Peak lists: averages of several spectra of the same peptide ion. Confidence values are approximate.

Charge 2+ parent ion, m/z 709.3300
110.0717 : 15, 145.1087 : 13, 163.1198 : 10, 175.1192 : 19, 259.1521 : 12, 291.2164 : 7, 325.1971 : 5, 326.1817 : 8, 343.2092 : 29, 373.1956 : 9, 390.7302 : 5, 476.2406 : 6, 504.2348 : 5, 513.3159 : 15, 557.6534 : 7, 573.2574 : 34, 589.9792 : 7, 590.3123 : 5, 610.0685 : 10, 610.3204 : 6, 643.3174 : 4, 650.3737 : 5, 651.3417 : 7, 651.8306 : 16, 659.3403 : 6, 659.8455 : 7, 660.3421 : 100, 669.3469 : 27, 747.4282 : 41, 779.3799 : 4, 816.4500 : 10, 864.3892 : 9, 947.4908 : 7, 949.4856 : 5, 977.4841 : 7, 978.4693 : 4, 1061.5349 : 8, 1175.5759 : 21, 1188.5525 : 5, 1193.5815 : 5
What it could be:
  [iTRAQ4plex]-NNMS[Phospho]PHGIPAR | 99%
PTMs: an iTRAQ 4-plex tag on the N-terminus and phosphorylation on S4 | Elemental formula: C53[13C]3H93N19[15N]O19PS | Theoretical neutral mass: 1416.6455 Da | Backbone bonds with an ion: 8 of 10 | Protein's organism: Mus musculus
Labelled peaks: [(110.0717, "immonium H"), (145.1087, "whole tag"), (175.1192, "y1+"), (259.1521, "b1+"), (325.1971, "y3-H2O+"), (326.1817, "y3-NH3+"), (343.2092, "y3+"), (373.1956, "b2+"), (476.2406, "a3+"), (504.2348, "b3+"), (513.3159, "y5+"), (573.2574, "b4-H3PO4+"), (650.3737, "y6+"), (660.3421, "precursor-H3PO4++"), (747.4282, "y7+"), (816.4500, "y8-H3PO4+"), (864.3892, "b7-H3PO4+"), (947.4908, "y9-H3PO4+"), (977.4841, "b8-H3PO4+"), (1061.5349, "y10-H3PO4+")]

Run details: The sample was obtained from Mus musculus. Fragmentation technique: HCD.